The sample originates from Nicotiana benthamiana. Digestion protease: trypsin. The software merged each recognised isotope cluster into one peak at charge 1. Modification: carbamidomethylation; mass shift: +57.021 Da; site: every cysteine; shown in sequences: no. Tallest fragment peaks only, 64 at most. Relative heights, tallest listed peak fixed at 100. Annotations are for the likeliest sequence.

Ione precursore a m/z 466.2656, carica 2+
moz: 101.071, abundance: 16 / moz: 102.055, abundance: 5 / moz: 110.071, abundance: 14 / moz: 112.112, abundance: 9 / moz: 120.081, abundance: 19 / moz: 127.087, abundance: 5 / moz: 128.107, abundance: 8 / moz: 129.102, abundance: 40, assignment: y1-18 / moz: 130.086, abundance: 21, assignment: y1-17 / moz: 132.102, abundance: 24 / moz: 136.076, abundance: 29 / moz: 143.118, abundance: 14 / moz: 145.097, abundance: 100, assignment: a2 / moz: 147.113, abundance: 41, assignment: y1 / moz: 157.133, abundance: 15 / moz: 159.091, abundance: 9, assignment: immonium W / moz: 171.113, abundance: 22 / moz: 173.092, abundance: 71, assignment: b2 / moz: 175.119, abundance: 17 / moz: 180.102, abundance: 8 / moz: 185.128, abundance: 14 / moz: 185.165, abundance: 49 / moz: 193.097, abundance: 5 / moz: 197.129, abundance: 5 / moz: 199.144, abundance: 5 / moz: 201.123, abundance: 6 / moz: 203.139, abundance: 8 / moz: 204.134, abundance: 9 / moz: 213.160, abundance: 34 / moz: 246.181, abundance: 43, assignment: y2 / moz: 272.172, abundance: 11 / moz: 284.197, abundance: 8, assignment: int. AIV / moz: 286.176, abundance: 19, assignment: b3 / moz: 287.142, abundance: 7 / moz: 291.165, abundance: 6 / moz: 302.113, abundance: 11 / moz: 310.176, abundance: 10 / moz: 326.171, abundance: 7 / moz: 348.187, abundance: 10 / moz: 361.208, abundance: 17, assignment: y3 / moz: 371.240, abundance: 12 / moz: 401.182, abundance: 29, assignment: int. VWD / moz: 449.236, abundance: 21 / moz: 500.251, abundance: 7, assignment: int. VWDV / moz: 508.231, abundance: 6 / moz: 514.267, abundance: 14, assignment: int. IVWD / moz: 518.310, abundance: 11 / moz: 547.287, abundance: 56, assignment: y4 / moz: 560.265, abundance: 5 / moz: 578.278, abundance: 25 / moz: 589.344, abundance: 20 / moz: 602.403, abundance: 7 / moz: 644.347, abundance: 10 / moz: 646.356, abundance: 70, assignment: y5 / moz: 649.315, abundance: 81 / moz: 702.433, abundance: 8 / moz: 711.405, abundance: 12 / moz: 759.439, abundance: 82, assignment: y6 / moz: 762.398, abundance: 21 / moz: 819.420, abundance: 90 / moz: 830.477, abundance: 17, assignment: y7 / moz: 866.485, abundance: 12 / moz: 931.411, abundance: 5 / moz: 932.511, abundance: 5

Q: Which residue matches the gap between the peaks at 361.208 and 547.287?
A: The distance between the peaks is 186.079, which fits the residue mass of tryptophan (W), 186.079.

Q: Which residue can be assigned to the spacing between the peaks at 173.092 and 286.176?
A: That is a gap of 113.084, so it matches leucine or isoleucine (L/I) (residue mass 113.084).

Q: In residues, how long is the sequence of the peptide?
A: Residues: 8.

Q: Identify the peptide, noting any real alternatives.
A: TAIVWDVK, confident, 99%

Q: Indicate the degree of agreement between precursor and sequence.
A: Error in ppm: -0.9 (calculated m/z 466.2660).

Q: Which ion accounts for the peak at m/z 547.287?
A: The ion at m/z 547.287 is y4, corresponding to the last 4 residues (WDVK), charge 1+.